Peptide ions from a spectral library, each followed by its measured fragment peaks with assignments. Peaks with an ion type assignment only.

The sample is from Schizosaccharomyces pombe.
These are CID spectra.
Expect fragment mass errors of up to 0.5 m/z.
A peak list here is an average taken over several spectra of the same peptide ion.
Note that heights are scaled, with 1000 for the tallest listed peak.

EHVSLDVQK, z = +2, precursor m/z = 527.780
```
(890.40, 38) = b8-H2O
(789.30, 26) = y7 13C
(788.30, 176) = y7
(780.30, 21) = b7
(690.30, 45) = y6 13C
(689.40, 261) = y6
(681.40, 34) = b6
(663.30, 54) = b6-H2O
(602.30, 37) = y5
(518.70, 1000) = prec-H2O(2+)
(489.20, 116) = y4
(453.10, 26) = b4
(435.10, 27) = b4-H2O
(374.20, 63) = y3
(366.20, 91) = b3
(348.20, 82) = b3-H2O
(267.20, 50) = b2
(249.20, 126) = b2-H2O
```
ID confidence: very high

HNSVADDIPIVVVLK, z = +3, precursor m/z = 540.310
```
(853.40, 103) = b8 13C
(852.40, 536) = b8
(768.60, 176) = y7 13C
(767.60, 750) = y7
(740.20, 75) = b7 13C
(739.30, 419) = b7
(531.70, 183) = b10(2+)
(509.10, 107) = b5
(458.30, 53) = y4
(426.70, 458) = b8(2+)
(384.40, 1000) = y7(2+)
```
ID confidence: very high

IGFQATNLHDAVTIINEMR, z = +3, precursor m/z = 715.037
```
(1015.70, 581) = y18(2+)
(987.00, 185) = y17(2+)
(975.50, 116) = y8
(919.50, 257) = b17(2+)
(913.60, 458) = y16(2+)
(877.40, 204) = y7 13C
(876.40, 669) = y7
(849.70, 727) = y15(2+)
(814.10, 461) = y14(2+)
(775.40, 316) = y6
(741.30, 291) = b14(2+)
(732.50, 458) = b7 or b14-H2O(2+)
(684.90, 475) = b13(2+)
(675.90, 924) = b13-H2O(2+)
(663.30, 267) = y5 13C
(662.30, 1000) = y5
(634.50, 344) = b12(2+)
(584.80, 312) = b11(2+)
(549.30, 567) = y4 or b10(2+)
```
ID confidence: very high

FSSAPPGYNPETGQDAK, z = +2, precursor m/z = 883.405
```
(1549.50, 15) = b15 13C
(1548.60, 50) = b15
(1374.70, 58) = y13 13C
(1373.60, 222) = y13
(1276.60, 70) = y12
(1122.60, 31) = y10
(960.40, 21) = y9 13C
(959.40, 84) = y9
(921.40, 49) = b9
(846.50, 33) = y8 13C
(845.40, 95) = y8
(807.40, 39) = b8
(687.40, 1000) = y13(2+)
(518.30, 14) = y5
```
ID confidence: very high

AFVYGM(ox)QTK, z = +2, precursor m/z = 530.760
```
(914.30, 71) = b8
(843.30, 61) = y7 13C
(842.40, 520) = y7
(813.30, 25) = b7
(744.30, 105) = y6 13C
(743.30, 1000) = y6
(581.30, 38) = y5 13C
(580.30, 436) = y5
(521.80, 231) = prec-H2O(2+)
(495.20, 41) = y8(2+)
(482.30, 10) = b4 13C
(481.30, 85) = b4
(453.20, 62) = a4
(421.70, 407) = y7(2+)
(318.20, 200) = b3
(219.00, 227) = b2
(191.10, 134) = a2
```
ID confidence: very high